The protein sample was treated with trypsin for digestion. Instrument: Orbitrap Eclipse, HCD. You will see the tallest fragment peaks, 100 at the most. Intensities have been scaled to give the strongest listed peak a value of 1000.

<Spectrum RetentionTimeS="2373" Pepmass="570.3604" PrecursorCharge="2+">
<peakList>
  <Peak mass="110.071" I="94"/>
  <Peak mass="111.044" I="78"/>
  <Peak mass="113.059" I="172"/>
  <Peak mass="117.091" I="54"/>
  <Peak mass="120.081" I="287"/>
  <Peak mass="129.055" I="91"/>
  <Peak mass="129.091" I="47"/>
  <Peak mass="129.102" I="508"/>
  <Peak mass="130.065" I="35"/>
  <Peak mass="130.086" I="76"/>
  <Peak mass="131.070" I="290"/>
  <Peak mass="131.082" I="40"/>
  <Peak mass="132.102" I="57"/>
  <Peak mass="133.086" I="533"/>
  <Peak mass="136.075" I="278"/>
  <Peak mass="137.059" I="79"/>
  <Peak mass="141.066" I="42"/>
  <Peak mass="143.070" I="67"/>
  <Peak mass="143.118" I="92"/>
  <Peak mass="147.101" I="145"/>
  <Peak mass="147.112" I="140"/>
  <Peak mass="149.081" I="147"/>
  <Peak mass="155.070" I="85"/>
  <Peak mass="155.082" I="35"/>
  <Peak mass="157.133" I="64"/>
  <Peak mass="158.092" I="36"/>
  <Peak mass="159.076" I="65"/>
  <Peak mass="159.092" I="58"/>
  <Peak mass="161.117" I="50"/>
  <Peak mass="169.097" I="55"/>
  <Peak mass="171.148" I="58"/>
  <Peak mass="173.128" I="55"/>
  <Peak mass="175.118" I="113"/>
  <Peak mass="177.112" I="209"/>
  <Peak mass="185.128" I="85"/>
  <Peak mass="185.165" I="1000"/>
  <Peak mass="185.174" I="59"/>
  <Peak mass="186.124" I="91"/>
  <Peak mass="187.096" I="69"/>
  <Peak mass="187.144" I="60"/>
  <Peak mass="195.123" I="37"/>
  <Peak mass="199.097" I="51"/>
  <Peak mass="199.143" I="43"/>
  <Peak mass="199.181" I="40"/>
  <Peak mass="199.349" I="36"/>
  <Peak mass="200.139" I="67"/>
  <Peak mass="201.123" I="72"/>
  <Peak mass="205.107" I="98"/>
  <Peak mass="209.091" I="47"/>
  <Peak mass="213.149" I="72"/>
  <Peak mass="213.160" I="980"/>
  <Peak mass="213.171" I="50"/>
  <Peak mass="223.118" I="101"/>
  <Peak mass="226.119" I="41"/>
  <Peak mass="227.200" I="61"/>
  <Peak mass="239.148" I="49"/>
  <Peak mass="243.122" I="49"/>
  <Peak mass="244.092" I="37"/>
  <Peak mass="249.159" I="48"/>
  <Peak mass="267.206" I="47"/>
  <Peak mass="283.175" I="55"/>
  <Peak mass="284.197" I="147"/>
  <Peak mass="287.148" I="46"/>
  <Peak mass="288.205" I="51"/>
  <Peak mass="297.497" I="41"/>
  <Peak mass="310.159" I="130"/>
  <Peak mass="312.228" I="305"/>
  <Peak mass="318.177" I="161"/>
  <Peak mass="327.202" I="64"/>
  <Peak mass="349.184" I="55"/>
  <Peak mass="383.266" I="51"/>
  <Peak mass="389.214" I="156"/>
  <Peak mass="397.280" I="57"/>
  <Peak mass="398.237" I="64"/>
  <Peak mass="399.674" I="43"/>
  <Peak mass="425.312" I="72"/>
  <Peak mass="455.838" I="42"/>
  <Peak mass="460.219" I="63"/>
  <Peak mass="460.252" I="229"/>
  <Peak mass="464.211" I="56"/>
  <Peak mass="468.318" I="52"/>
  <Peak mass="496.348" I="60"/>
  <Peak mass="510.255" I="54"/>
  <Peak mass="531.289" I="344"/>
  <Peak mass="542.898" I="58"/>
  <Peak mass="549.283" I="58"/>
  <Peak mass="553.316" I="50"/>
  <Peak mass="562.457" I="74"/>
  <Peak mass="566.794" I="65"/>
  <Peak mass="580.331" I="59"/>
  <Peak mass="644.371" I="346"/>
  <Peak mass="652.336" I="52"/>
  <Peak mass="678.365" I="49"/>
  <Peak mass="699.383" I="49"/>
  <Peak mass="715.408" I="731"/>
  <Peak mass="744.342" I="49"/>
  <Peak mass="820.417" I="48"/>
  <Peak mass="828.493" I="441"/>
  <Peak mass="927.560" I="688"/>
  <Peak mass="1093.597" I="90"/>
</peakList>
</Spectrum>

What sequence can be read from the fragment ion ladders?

The 2+ precursor at m/z 570.3604 corresponds to a neutral mass of 1138.706 Da.

In the y series, reading runs from the C-terminus and begins at water plus a proton (19.018):
y1 147.112: +128.094 = K
y3 318.177: +171.065 = a gap that fits G + N (order open)
y4 389.214: +71.037 = A
y5 460.252: +71.038 = A
y6 531.289: +71.037 = A
y7 644.371: +113.082 = L/I
y8 715.408: +71.037 = A
y9 828.493: +113.085 = L/I
y10 927.560: +99.067 = V
Whole peptide (MH+) minus the last y ion: 212.15 = a gap that fits L/I + V (order open)

The b ladder begins at 1.007 (a proton) and is read from the N-terminus:
b2 213.160: +212.153 = a gap that fits L/I + V (order open)
b3 312.228: +99.068 = V
b4 425.312: +113.084 = L/I
b5 496.348: +71.036 = A

Putting the steps together: <gap 212.153>VLALAAA<gap 171.065>K. This is not a full sequence. L stands for leucine or isoleucine, which have the same mass.

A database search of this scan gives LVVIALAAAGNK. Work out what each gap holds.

212.153 Da is LV, whose residues add up to 212.152.
171.065 Da is GN, whose residues add up to 171.064.
Whole peptide: calculated 1138.707 Da, measured 1138.706.

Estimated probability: 0.99
What each peak is: {"129.102": "y(1)-18", "130.086": "y(1)-17", "147.112": "y(1)", "157.133": "internal-IA-28", "171.148": "internal-VV-28", "185.128": "internal-IA", "185.165": "a(2)", "199.143": "internal-VV", "213.160": "b(2)", "284.197": "internal-VIA", "312.228": "b(3)", "318.177": "y(3)", "327.202": "internal-ALAA", "383.266": "internal-VVIA", "389.214": "y(4)", "397.280": "internal-VIAL", "425.312": "b(4)", "460.252": "y(5)", "496.348": "b(5)", "531.289": "y(6)", "644.371": "y(7)", "715.408": "y(8)", "828.493": "y(9)", "927.560": "y(10)"}